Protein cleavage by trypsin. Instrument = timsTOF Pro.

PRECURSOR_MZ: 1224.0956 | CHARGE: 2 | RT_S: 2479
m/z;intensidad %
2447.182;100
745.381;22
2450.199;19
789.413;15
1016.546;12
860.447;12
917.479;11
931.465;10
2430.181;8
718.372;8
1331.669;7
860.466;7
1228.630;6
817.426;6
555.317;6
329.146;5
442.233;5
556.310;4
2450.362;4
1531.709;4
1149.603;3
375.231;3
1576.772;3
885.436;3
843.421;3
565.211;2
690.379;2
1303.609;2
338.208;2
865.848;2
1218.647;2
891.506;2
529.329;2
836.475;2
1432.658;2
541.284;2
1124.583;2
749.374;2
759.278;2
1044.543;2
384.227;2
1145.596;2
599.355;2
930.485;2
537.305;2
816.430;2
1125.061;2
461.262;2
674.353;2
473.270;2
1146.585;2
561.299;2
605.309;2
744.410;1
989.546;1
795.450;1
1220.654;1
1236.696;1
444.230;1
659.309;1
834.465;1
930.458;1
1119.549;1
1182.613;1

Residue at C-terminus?
Residue: arginine (R).

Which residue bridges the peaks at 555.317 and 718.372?
The match is tyrosine (Y): gap 163.055, residue mass 163.063.

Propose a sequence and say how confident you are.
1) AEQLLYAAGVEADWGGAPSADSIR	confident, 99%

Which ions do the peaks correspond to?
y3 375.231; y5 561.299; y7 745.381; y8 816.430; y10 930.458; b3 329.146; b4 442.233; b5 555.317; b6 718.372; b7 789.413; b8 860.447; b9 917.479; b10 1016.546; b11 1145.596; b13 1331.669; b5-H2O 537.305; b8-NH3 843.421; a6 690.379; parent 2447.182